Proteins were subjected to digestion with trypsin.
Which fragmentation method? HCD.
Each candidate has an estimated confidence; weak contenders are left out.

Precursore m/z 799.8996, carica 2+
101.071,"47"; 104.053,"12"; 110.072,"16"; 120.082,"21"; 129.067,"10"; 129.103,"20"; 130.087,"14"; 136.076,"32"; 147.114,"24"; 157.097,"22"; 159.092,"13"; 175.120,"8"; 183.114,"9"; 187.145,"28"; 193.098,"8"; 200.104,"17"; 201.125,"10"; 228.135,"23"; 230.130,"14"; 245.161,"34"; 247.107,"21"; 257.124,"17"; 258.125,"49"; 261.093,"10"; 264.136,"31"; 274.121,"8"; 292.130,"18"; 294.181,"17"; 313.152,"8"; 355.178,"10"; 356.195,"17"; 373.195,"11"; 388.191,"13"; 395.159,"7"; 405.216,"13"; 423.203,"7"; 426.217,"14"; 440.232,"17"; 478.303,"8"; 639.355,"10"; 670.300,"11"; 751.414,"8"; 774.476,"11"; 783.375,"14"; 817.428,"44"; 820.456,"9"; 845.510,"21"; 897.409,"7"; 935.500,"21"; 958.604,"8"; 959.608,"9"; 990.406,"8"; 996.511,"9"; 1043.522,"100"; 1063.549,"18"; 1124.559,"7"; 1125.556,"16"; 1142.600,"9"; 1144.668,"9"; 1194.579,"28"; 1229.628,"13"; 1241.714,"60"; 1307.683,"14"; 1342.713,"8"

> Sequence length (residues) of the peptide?
A total of 13 residues.

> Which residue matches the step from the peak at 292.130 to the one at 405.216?
The residue mass of leucine or isoleucine (L/I) is 113.084, which matches the gap of 113.086.

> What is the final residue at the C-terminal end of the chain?
Lysine [K].

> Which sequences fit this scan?
QYIMQDNDIALFK (confident)

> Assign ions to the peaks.
101.071,a1
136.076,immonium Y
264.136,a2
1194.579,y10
147.114,y1
120.082,immonium F
935.500,y8
129.103,y1-H2O
292.130,b2
1063.549,y9
294.181,y2
1307.683,y11
130.087,y1-NH3
405.216,b3
388.191,b3-NH3
104.053,immonium M
820.456,y7
990.406,b8-H2O
478.303,y4
274.121,b2-H2O
Looks chimeric with: WAISVPEPSQMINK (2+), giving b2 258.125, y7 817.428, y9 1043.522, y11 1229.628, y12 1342.713